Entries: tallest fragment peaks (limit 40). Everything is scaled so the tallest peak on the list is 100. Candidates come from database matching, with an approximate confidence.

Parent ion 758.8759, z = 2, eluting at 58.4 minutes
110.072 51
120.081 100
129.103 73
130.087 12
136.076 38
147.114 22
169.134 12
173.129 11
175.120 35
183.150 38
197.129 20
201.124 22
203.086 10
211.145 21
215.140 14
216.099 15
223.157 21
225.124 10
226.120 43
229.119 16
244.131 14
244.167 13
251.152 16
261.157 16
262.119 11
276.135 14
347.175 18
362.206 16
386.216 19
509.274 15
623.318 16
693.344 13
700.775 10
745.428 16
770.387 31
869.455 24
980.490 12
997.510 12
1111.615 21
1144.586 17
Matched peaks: 147.114 -> y_1 +K, 261.157 -> y_2 +N, 362.206 -> y_3 +T, 509.274 -> y_4 +F, 623.318 -> y_5 +N, 770.387 -> y_6 +F, 869.455 -> y_7 +V, 997.510 -> y_8 +Q, 1144.586 -> y_9 +F, 244.131 -> b_3 +GSV, 129.103 -> y_1-H2O, 130.087 -> y_1-NH3, 980.490 -> y_8-NH3, 226.120 -> b_3-H2O, 120.081 -> imm. F
Proposed sequence: GSVEFQVFNFTNK (confident)
Theoretical neutral mass: 1515.7358 Da; Bonds covered: 10 of 12; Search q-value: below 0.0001; Order not fixed by the main ion series: G1-V3

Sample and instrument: Cleavage enzyme: trypsin. Note that fragmentation was by HCD.